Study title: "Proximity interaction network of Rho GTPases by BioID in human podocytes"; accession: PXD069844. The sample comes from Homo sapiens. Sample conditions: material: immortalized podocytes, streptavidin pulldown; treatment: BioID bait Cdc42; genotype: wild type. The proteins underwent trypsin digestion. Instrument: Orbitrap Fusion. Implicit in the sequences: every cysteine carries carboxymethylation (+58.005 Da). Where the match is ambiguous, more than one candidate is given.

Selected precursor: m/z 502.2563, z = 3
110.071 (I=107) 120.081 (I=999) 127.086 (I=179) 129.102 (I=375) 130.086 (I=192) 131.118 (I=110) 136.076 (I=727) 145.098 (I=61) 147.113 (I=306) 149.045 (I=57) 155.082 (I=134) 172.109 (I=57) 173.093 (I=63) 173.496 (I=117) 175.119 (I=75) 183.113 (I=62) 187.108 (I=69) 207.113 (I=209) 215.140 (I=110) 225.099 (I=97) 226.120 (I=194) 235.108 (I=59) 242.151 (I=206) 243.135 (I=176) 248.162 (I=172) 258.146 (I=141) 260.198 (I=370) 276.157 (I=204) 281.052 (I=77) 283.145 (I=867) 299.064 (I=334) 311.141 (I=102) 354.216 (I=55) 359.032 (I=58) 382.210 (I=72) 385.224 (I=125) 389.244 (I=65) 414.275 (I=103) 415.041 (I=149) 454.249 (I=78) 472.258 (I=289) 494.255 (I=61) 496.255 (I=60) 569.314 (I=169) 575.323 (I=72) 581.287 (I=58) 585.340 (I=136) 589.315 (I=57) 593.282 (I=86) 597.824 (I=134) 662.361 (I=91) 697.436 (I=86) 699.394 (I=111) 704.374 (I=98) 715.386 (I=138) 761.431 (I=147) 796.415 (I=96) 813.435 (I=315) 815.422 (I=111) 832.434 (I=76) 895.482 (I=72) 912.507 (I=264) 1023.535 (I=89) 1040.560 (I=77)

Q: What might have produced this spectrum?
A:
  FYGPQVNNISHTK: almost certain, 99%

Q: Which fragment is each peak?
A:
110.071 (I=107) [immonium H] 120.081 (I=999) [immonium F] 127.086 (I=179) [internal-GP-CO] 129.102 (I=375) [y1-H2O] 130.086 (I=192) [y1-NH3] 131.118 (I=110) [unknown] 136.076 (I=727) [immonium Y] 145.098 (I=61) [unknown] 147.113 (I=306) [y1] 149.045 (I=57) [unknown] 155.082 (I=134) [internal-GP] 172.109 (I=57) [unknown] 173.093 (I=63) [unknown] 173.496 (I=117) [unknown] 175.119 (I=75) [unknown] 183.113 (I=62) [unknown] 187.108 (I=69) [unknown] 207.113 (I=209) [unknown] 215.140 (I=110) [unknown] 225.099 (I=97) [internal-SH] 226.120 (I=194) [internal-PQ] 235.108 (I=59) [unknown] 242.151 (I=206) [unknown] 243.135 (I=176) [unknown] 248.162 (I=172) [y2] 258.146 (I=141) [unknown] 260.198 (I=370) [unknown] 276.157 (I=204) [unknown] 281.052 (I=77) [unknown] 283.145 (I=867) [a2] 299.064 (I=334) [unknown] 311.141 (I=102) [b2] 354.216 (I=55) [unknown] 359.032 (I=58) [unknown] 382.210 (I=72) [internal-GPQV] 385.224 (I=125) [y3] 389.244 (I=65) [unknown] 414.275 (I=103) [unknown] 415.041 (I=149) [unknown] 454.249 (I=78) [y4-H2O] 472.258 (I=289) [y4] 494.255 (I=61) [unknown] 496.255 (I=60) [precursor-H2O³⁺] 569.314 (I=169) [y10²⁺] 575.323 (I=72) [unknown] 581.287 (I=58) [unknown] 585.340 (I=136) [y5] 589.315 (I=57) [y11-NH3²⁺] 593.282 (I=86) [b5] 597.824 (I=134) [y11²⁺] 662.361 (I=91) [unknown] 697.436 (I=86) [unknown] 699.394 (I=111) [y6] 704.374 (I=98) [unknown] 715.386 (I=138) [unknown] 761.431 (I=147) [unknown] 796.415 (I=96) [y7-NH3] 813.435 (I=315) [y7] 815.422 (I=111) [unknown] 832.434 (I=76) [unknown] 895.482 (I=72) [y8-NH3] 912.507 (I=264) [y8] 1023.535 (I=89) [y9-NH3] 1040.560 (I=77) [y9]
Further peaks fit a co-eluting peptide: ATQEWLEK [z=2] - b2 173.093, y2 276.157, y3 389.244, y4 575.323, y5 704.374, y6 832.434